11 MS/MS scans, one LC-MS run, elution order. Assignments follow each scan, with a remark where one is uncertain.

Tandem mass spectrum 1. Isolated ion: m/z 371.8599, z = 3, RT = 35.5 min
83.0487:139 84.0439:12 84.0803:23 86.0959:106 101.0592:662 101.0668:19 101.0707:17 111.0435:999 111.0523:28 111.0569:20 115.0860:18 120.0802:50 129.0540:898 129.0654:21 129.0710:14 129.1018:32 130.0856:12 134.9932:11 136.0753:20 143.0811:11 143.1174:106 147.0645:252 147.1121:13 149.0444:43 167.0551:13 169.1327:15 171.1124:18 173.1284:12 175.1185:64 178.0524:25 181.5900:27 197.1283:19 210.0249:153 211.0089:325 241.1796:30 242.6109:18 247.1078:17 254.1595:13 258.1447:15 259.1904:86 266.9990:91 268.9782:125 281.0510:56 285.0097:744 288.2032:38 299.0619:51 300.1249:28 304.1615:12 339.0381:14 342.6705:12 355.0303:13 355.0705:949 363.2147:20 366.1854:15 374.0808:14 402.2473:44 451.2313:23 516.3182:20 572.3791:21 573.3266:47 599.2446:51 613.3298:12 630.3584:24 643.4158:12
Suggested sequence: PRDDDLNLR [0.85]
Modifications: none
Cleavage: one end was not made by the enzyme
Residues the ladder does not order: P1-R2
Fragment matches: {"Imm-L/I": 86.0959, "y1": 175.1185, "b5": 599.2446, "y3": 402.2473, "y2": 288.2032, "b5^2+": 300.1249, "y5": 630.3584, "b4^2+": 242.6109, "precursor-NH3^3+": 366.1854, "b2": 254.1595, "y5-NH3": 613.3298}

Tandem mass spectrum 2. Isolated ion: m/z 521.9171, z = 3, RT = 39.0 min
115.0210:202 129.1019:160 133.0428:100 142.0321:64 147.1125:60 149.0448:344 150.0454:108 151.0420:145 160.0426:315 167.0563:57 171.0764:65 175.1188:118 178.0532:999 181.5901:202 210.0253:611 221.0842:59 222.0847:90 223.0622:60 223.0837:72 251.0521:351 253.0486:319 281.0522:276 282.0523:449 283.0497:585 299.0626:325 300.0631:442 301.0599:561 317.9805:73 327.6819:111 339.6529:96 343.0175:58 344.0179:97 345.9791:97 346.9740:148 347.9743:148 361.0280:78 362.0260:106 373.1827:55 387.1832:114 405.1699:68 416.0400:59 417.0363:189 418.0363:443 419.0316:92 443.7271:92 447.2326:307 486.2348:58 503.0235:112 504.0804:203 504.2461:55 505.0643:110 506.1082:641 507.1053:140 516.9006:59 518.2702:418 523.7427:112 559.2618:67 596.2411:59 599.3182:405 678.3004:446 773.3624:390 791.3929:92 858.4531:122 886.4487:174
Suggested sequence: unknown

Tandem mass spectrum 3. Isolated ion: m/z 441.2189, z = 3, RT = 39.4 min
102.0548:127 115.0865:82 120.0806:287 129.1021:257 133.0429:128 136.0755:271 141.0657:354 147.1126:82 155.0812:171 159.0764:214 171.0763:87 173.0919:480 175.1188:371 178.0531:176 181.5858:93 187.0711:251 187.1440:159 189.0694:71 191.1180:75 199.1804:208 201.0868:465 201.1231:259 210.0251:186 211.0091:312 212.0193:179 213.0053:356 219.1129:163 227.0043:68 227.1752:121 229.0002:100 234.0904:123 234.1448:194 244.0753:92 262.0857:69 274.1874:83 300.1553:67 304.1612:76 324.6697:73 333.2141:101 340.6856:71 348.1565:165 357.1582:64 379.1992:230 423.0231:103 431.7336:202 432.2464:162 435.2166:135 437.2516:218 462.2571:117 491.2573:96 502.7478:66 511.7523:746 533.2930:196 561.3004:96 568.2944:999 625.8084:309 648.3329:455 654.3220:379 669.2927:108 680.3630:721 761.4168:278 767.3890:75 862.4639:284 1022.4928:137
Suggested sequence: ADIC(cam)TLSEKER [0.99]
Modifications: carbamidomethylation on C4
Cleavage: one end was not made by the enzyme
Residues the ladder does not order: E8-K9
Fragment matches: {"y9^2+": 568.2944, "y8^2+": 511.7523, "y5": 648.3329, "y1": 175.1188, "y10^2+": 625.8084, "y7": 862.4639, "y6": 761.4168, "b2": 187.0711, "y9^3+": 379.1992, "a2": 159.0764, "y7^2+": 431.7336, "y8": 1022.4928, "precursor-H2O^3+": 435.2166, "Imm-C(cam)": 133.0429, "Imm-E": 102.0548, "y4": 561.3004, "y2": 304.1612, "y5^2+": 324.6697, "b3": 300.1553, "y8-H2O^2+": 502.7478}

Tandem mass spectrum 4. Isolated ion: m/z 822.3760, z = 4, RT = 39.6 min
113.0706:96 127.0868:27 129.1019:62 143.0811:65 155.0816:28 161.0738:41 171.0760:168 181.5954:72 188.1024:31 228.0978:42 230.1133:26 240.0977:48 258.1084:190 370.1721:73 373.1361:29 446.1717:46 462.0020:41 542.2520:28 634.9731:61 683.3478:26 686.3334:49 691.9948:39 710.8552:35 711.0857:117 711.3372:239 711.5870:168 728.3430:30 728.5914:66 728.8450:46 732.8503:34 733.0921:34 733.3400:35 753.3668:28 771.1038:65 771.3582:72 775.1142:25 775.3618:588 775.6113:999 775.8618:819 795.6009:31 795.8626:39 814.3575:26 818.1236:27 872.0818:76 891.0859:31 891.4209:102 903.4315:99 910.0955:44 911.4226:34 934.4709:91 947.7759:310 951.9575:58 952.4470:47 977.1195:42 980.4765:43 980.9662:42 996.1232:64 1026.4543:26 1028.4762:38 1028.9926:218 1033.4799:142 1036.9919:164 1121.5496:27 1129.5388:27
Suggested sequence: GMP(ox)GSP(ox)GGPGSDGKP(ox)GPP(ox)GSQGESGRPGPP(ox)GPSGPR [0.25]
Fragment matches: {"y34^4+ isotope": 775.6113, "y34^4+ 2nd isotope": 775.8618, "y34^4+": 775.3618, "y31^3+": 947.7759, "int(P(ox)GS)": 258.1084, "y22^2+": 1036.9919, "y34^3+": 1033.4799, "y19^2+": 903.4315, "y10": 934.4709, "y28^3+": 872.0818, "y20^3+": 634.9731, "y20^2+": 951.9575, "int(P(ox)GS-H2O)": 240.0977, "b5": 446.1717, "y30^3+": 910.0955, "y21^2+": 980.4765, "int(P(ox)GG)": 228.0978, "a2": 161.0738, "y22-NH3^2+": 1028.4762, "y15^2+": 710.8552, "y29^3+": 891.0859, "y24^3+": 753.3668, "precursor-NH3^4+": 818.1236, "y24^2+": 1129.5388, "y7": 683.3478}

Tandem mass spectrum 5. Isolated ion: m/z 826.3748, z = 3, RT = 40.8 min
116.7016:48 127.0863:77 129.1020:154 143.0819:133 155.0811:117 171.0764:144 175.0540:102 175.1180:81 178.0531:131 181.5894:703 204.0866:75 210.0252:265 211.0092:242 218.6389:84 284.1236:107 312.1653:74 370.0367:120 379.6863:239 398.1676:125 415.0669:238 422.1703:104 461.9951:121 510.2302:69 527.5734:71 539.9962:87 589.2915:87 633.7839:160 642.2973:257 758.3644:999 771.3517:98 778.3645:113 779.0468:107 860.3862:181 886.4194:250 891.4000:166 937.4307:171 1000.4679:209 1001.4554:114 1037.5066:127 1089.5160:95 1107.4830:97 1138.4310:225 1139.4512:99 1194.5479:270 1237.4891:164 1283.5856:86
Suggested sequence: GDAGPAGPKGEP(ox)GSPGENGAP(ox)GQMGPR [0.30]; or GDAGPAGPKGEP(ox)GSPGENGAPGQM(ox)GPR [0.05]
The site of the modification is ambiguous.
Fragment matches for the leading candidate: {"y7": 758.3644, "b14": 1194.5479, "y13^2+": 642.2973, "y9": 886.4194, "y7^2+": 379.6863, "y10": 1000.4679, "b20^2+": 860.3862, "y13-NH3^2+": 633.7839, "int(P(ox)G)": 171.0764, "int(P(ox)G-CO)": 143.0819, "b5": 398.1676, "int(GP)": 155.0811, "int(PGE)": 284.1236, "y13": 1283.5856, "y1": 175.1180, "int(GP-CO)": 127.0863, "y3-NH3": 312.1653}

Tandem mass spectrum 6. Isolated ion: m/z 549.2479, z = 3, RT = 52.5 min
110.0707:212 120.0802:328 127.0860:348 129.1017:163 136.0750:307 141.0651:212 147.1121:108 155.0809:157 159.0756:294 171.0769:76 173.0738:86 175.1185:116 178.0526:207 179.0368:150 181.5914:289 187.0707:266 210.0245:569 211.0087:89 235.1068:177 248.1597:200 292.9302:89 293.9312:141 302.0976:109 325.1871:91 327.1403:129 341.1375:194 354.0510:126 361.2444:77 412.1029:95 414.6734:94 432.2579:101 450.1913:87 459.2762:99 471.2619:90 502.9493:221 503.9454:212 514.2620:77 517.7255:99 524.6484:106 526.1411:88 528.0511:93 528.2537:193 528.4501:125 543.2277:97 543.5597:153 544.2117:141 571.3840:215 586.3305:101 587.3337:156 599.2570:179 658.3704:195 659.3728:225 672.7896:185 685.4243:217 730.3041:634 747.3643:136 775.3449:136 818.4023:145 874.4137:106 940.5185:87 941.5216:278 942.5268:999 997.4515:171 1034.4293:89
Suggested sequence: M(ox)VE(-h2o)EGHFAAEDVASR [0.20]; or M(ox)VEE(-h2o)GHFAAEDVASR [0.20]
The site of the modification is ambiguous.
Fragment matches for the leading candidate: {"Imm-F": 120.0802, "Imm-H": 110.0707, "b6^2+": 341.1375, "y8": 818.4023, "b5": 544.2117, "y7": 747.3643, "y1": 175.1185, "y4": 432.2579, "b7^2+": 414.6734, "b8^2+": 450.1913}

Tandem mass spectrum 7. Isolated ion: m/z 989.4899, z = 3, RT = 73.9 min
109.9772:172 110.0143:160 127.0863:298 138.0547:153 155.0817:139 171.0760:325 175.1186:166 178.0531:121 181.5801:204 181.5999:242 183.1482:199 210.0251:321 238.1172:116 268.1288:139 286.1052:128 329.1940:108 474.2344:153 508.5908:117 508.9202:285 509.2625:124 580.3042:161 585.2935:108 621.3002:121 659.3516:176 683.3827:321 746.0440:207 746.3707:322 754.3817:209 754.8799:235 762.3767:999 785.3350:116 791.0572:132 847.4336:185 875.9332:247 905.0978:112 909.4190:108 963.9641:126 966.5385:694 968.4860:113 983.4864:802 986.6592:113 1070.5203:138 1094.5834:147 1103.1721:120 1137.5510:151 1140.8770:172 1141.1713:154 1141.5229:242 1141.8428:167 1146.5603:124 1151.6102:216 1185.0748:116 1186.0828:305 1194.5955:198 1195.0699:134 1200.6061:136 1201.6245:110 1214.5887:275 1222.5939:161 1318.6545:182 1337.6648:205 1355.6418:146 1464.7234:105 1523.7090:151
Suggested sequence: GPTGPIGP(ox)P(ox)GPAGQP(ox)GDKGEGGAP(ox)GLP(ox)GIAGPR [0.15]; or GPTGP(ox)IGPP(ox)GPAGQP(ox)GDKGEGGAP(ox)GLP(ox)GIAGPR [0.15]; or GPTGPIGPP(ox)GP(ox)AGQP(ox)GDKGEGGAP(ox)GLP(ox)GIAGPR [0.05]
The site of the modification is ambiguous.
Fragment matches for the leading candidate: {"precursor-H2O^3+": 983.4864, "y10": 966.5385, "y7": 683.3827, "a2": 127.0863, "y19^2+": 875.9332, "y13": 1151.6102, "y15": 1337.6648, "y29-H2O^2+": 1318.6545, "y1": 175.1186, "b7": 580.3042, "y27^2+": 1222.5939, "y25^2+": 1137.5510, "y12": 1094.5834, "int(P(ox)GP)": 268.1288, "b2": 155.0817, "b13-H2O": 1070.5203, "int(P(ox)GD)": 286.1052, "b3-H2O": 238.1172, "y26-H2O^2+": 1185.0748, "y21^2+": 968.4860, "y3": 329.1940}

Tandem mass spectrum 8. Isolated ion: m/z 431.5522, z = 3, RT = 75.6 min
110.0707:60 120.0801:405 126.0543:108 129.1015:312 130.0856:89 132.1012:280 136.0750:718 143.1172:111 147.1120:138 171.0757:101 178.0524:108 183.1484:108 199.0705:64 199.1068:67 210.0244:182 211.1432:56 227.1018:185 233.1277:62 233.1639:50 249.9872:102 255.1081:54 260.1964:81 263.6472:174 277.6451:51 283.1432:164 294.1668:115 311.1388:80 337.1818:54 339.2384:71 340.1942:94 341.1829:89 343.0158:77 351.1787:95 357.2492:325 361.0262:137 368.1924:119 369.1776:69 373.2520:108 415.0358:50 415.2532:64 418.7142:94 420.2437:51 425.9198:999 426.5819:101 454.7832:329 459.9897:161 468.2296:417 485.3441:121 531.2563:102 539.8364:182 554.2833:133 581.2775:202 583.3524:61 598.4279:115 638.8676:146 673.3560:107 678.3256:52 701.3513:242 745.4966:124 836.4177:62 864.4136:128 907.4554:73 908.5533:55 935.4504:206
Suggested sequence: RHPYFYAPEL [0.99]
Modifications: none
Cleavage: one end was not made by the enzyme
Residues the ladder does not order: R1-H2, P3-Y4, P8-E9
Fragment matches: {"Imm-Y": 136.0750, "b7^2+": 468.2296, "Imm-F": 120.0801, "y1": 132.1012, "b5": 701.3513, "b7": 935.4504, "b9^2+": 581.2775, "b4": 554.2833, "b6": 864.4136, "b2": 294.1668, "a5": 673.3560, "b5^2+": 351.1787, "a7": 907.4554, "a6": 836.4177, "Imm-H": 110.0707, "b4^2+": 277.6451}

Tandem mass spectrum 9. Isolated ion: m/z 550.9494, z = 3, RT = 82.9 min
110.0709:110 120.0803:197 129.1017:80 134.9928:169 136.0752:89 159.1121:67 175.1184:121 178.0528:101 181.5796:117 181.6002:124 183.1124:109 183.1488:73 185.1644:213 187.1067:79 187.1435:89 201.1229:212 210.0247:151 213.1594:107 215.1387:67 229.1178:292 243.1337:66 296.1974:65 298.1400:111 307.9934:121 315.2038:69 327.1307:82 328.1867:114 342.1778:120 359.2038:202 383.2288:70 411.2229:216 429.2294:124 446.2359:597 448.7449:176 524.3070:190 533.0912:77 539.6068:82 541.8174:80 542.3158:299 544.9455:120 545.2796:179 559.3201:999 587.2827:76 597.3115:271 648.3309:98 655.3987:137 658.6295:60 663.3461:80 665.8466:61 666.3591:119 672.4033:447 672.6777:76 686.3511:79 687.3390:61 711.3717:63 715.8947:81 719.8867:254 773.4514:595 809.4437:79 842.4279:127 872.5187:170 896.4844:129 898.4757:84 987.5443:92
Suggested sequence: ETNLD(-h2o)SLPLVDTHSK [0.25]; or ETNLDS(-h2o)LPLVDTHSK [0.10]
The site of the modification is ambiguous.
Fragment matches for the leading candidate: {"y11^2+": 597.3115, "precursor-NH3^3+": 545.2796, "y8^2+": 448.7449, "y8": 896.4844, "precursor-H2O^3+": 544.9455, "Imm-H": 110.0709, "b3-H2O": 327.1307, "y1-H2O": 129.1017, "y6": 686.3511, "y5": 587.2827}

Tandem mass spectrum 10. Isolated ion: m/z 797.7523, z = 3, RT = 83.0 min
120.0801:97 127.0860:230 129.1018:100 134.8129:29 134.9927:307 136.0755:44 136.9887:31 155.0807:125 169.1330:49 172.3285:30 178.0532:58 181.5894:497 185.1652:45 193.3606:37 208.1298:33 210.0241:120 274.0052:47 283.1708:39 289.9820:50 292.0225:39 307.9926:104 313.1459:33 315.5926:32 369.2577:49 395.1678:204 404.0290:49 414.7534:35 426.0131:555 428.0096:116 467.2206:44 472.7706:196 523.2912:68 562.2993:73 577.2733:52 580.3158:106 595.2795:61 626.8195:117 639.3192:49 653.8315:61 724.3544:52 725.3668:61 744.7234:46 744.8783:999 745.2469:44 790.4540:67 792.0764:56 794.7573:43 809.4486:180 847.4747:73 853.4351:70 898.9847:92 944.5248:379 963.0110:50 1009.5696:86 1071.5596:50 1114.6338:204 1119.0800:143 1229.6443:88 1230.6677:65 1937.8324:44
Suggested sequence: GPPGSAGAPGKDGLN(deam)GLPGPIGPPGPR [0.90]
Modifications: deamidation on N15
Residues the ladder does not order: G1-P2, P3-A6, G7-A8, P9-L14, G16-L17, P20-I21, P23-R27
Fragment matches: {"y10": 944.5248, "a2": 127.0860, "y12": 1114.6338, "y10^2+": 472.7706, "y25^2+": 1119.0800, "b2": 155.0807, "y6": 580.3158, "y19^2+": 898.9847, "y13": 1229.6443, "y9": 847.4747, "y5": 523.2912, "y8": 790.4540, "b8": 595.2795, "precursor-NH3^3+": 792.0764, "b17^2+": 724.3544, "b8-H2O": 577.2733, "y21^2+": 963.0110, "b6": 467.2206, "int(PGSA)": 313.1459}

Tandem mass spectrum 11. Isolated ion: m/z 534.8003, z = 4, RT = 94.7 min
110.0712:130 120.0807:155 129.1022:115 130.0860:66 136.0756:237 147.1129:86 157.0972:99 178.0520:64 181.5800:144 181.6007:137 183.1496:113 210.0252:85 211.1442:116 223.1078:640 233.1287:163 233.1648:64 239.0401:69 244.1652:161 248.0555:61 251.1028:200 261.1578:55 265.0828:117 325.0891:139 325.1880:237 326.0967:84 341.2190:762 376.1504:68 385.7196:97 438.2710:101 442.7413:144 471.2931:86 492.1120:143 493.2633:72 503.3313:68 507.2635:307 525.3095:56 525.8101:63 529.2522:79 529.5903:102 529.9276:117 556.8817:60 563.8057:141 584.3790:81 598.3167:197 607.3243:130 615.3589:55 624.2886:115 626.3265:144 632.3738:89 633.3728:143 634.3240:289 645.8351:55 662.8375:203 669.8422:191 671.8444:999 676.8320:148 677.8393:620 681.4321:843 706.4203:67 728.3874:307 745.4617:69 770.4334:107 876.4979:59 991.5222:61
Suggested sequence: RLYLSHNQ(deam)LSEIPLNLPK [0.85]; or RLYLSHN(deam)QLSEIPLNLPK [0.15]
The site of the modification is ambiguous.
Modifications: deamidation on Q8
Residues the ladder does not order: R1-S5, N15-L16
Fragment matches for the leading candidate: {"b11^2+": 671.8444, "y6": 681.4321, "y6^2+": 341.2190, "b8^2+": 507.2635, "b12^2+": 728.3874, "int(PLN)": 325.1880, "Imm-Y": 136.0756, "b11-H2O^2+": 662.8375, "b10-H2O^2+": 598.3167, "y2": 244.1652, "b7^2+": 442.7413, "b5": 633.3728, "b9^2+": 563.8057, "Imm-H": 110.0712, "b10^2+": 607.3243, "int(IP)": 211.1442, "y1-H2O": 129.1022, "int(IP-CO)": 183.1496, "b6": 770.4334, "int(IPLN)": 438.2710, "b6^2+": 385.7196, "y4": 471.2931, "y1": 147.1129, "y5": 584.3790, "y1-NH3": 130.0860, "b5-H2O": 615.3589}

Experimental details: Source organism: Homo sapiens. The sample: material: sural nerve tissue, fresh frozen; extract: RIPA buffer then 8 M urea, Bullet Blender; dose: 600 µg tissue. enzyme=trypsin. Data were collected with HCD fragmentation on Orbitrap Eclipse.